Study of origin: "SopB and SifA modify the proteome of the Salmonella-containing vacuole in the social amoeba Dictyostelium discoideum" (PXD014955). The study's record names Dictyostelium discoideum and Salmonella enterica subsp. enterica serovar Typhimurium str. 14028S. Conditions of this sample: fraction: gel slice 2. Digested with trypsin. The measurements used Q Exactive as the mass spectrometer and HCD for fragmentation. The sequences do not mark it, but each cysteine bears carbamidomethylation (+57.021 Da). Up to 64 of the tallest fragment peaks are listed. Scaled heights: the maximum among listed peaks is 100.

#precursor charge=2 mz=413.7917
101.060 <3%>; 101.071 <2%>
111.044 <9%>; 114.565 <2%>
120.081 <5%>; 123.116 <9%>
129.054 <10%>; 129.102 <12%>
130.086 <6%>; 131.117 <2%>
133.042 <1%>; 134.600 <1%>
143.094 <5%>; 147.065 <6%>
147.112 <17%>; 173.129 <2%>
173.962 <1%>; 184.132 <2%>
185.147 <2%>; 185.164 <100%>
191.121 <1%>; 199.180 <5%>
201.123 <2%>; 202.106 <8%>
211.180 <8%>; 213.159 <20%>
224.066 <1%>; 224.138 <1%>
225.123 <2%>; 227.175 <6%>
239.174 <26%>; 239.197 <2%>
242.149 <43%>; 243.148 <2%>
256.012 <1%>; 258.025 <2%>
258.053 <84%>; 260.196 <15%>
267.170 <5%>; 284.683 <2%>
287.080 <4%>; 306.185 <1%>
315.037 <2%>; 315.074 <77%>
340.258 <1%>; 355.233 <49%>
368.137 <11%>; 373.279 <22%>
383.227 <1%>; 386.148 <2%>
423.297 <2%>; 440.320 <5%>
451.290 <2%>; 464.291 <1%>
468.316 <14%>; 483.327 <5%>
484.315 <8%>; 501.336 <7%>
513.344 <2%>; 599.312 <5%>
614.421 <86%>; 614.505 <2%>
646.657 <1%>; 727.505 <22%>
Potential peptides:
1. VILQLLK | fair, 75%
2. VLIQLIK | speculative, 25%
Neutral mass: 825.569 Da
Annotated peaks for the first candidate:
m/z 147.112: y1
m/z 260.196: y2
m/z 373.279: y3
m/z 501.336: y4
m/z 614.421: y5
m/z 727.505: y6
m/z 213.159: b2
m/z 129.102: y1-H2O
m/z 130.086: y1-NH3
m/z 483.327: y4-H2O
m/z 484.315: y4-NH3
m/z 185.164: a2
m/z 355.233: internal ILQ
m/z 468.316: internal ILQL
m/z 101.071: imm. Q